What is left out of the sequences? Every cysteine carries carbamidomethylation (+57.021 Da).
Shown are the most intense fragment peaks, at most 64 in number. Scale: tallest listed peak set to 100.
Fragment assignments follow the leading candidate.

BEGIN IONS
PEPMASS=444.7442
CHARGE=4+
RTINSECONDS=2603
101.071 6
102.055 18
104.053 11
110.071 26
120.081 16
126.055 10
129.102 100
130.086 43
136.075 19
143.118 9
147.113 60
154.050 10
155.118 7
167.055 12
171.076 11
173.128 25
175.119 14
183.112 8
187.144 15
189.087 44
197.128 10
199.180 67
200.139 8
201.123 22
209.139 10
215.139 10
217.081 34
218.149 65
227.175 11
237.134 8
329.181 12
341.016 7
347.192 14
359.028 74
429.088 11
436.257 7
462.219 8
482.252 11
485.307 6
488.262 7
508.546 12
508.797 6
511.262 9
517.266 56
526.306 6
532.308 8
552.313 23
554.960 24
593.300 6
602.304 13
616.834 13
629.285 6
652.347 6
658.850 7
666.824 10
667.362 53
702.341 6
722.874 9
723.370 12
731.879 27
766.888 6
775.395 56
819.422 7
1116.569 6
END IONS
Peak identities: 129.102 = y1-18, 199.180 = a2, 218.149 = y2, 147.113 = y1, 517.266 = y13^3, 775.395 = y13^2, 667.362 = y11^2, 189.087 = int(SE-28), 130.086 = y1-17, 217.081 = int(SE), 731.879 = y12^2, 554.960 = y14^3, 552.313 = y9^2, 201.123 = y2-17, 102.055 = imm E, 120.081 = imm F, 347.192 = y3, 616.834 = y10^2, 329.181 = y3-18, 723.370 = y12-17^2, 227.175 = b2, 722.874 = y12-18^2, 200.139 = y2-18, 462.219 = y4, 819.422 = y7, 658.850 = y11-17^2, 488.262 = y8^2, 766.888 = y13-17^2
Best candidate: LLSETEKRPFIDEAK [0.99]
PTMs: none; Calculated monoisotopic mass: 1774.9465 Da; Bond coverage: 12 of 14; Neutral mass: 1774.948 Da; Order not fixed by the main ion series: P9-I11

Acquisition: Organism(s): Homo sapiens. Enzyme used for proteolysis: trypsin. The fragments were produced by HCD.